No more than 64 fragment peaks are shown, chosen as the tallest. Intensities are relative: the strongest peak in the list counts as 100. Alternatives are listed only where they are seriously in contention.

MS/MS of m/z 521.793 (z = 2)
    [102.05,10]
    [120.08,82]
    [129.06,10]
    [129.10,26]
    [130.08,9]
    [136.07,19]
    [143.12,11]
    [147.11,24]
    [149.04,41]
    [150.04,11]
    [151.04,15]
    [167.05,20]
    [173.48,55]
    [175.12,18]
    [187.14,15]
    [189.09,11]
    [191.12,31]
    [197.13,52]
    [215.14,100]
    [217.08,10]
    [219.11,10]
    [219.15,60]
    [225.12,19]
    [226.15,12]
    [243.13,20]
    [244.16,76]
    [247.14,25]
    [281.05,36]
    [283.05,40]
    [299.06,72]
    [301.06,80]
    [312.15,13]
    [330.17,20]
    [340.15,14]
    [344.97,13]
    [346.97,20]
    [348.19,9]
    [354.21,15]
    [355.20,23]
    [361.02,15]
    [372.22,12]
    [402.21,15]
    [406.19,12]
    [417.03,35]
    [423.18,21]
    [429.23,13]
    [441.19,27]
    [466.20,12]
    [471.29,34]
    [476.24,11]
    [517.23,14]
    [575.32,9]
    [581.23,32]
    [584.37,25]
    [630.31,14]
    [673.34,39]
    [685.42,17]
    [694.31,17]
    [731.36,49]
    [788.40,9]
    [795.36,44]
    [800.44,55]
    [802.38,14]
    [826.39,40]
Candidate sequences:
#1 EIDTLVQPK, confident
Formula: C46H79N11O16
Observed mass: 1041.571 Da
Order not shown by the fragments: E1-I2
Fragment matches:
  147.11 y1
  244.16 y2
  372.22 y3
  471.29 y4
  584.37 y5
  685.42 y6
  800.44 y7
  243.13 b2
  129.10 y1-H2O
  130.08 y1-NH3
  226.15 y2-H2O
  354.21 y3-H2O
  355.20 y3-NH3
  225.12 b2-H2O
  340.15 b3-H2O
  441.19 b4-H2O
  102.05 a1
  215.14 a2
  330.17 a3
  429.23 internal-DTLV
Another precursor seems to contribute: VFTLDSGM[Oxidation]R [z=2] - y1 175.12, b2 247.14, b3 348.19, y4 466.20, y5 581.23, y6 694.31, y7 795.36

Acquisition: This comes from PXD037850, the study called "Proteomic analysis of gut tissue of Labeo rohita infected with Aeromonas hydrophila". The origin of the sample is Labeo rohita. Sample conditions: material: intestine tissue; treatment: vehicle (PBS injection); time: 48 hours post infection. Cleavage enzyme: trypsin. Acquisition details: instrument Orbitrap Fusion, fragmentation HCD.